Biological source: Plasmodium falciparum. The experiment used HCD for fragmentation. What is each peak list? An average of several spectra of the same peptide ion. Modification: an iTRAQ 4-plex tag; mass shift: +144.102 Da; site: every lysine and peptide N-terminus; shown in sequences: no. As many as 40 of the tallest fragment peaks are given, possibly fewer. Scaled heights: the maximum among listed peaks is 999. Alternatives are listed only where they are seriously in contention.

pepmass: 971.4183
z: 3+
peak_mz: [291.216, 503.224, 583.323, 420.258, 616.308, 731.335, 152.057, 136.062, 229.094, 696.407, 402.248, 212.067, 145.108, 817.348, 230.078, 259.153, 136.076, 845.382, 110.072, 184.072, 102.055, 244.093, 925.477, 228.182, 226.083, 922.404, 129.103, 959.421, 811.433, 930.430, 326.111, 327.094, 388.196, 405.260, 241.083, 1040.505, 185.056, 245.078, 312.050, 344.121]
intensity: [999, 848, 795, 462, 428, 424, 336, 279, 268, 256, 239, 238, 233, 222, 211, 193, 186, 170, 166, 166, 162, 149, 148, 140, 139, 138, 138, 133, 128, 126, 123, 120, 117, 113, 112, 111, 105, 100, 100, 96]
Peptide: NEDIDNNNNNNDNNNDNDIYEK [99%]
Modified residues: only the fixed ones
Formula: C109[13C]6H174N36[15N]2O51
Calculated monoisotopic mass: 2911.2332 Da
Organism: Plasmodium falciparum
Order taken from the database: N8-N15
Peaks accounted for: 291.216 y1, 420.258 y2, 583.323 y3, 696.407 y4, 811.433 y5, 925.477 y6, 1040.505 y7, 259.153 b1, 388.196 b2, 503.224 b3, 616.308 b4, 731.335 b5, 845.382 b6, 959.421 b7, 402.248 y2-H2O, 229.094 internal-NN, 230.078 internal-DN, 245.078 internal-ED, 344.121 internal-DNN, 102.055 imm E, 136.076 imm Y, 145.108 tag ion